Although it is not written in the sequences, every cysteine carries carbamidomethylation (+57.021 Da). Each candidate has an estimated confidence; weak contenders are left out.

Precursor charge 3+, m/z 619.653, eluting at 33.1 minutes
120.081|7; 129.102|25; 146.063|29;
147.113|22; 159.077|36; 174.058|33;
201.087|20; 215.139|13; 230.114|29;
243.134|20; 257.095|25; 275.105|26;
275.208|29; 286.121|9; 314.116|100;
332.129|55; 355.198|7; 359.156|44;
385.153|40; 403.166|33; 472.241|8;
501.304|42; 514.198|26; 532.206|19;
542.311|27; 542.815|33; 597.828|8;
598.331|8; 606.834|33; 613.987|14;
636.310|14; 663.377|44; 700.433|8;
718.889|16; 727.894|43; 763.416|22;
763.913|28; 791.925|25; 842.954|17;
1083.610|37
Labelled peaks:
147.113: y1
275.208: y2
501.304: y4
700.433: y6
1083.610: y10
542.311: y10 2+
606.834: y11 2+
663.377: y12 2+
727.894: y13 2+
763.416: y14 2+
791.925: y15 2+
174.058: b1
275.105: b2
332.129: b3
403.166: b4
532.206: b5
129.102: y1-H2O
597.828: y11-H2O 2+
718.889: y13-H2O 2+
257.095: b2-H2O
314.116: b3-H2O
385.153: b4-H2O
514.198: b5-H2O
146.063: a1
159.077: int TG
201.087: int AE
215.139: int EI-CO
230.114: int TGA
243.134: int EI
355.198: int KPE
359.156: int TGAE
542.815: y10 2+ isotope
598.331: y11-H2O 2+ isotope
763.913: y14 2+ isotope
Peptide: [+42.0106]-MTGAEIEPSAQAKPEKK
How sure: 99%
Also possible: none
Modified residues: acetylation on the N-terminus
Calculated monoisotopic mass: 1855.9350 Da
From protein: G-protein coupled receptor-associated sorting protein 2 (GPRASP2, Q96D09)
Position in protein: 1-17
Organism: Homo sapiens
Order taken from the database: P8-Q11, A12-K13, P14-E15

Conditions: The biological material was derived from Homo sapiens. Enzyme used for proteolysis: trypsin. The experiment used HCD for fragmentation.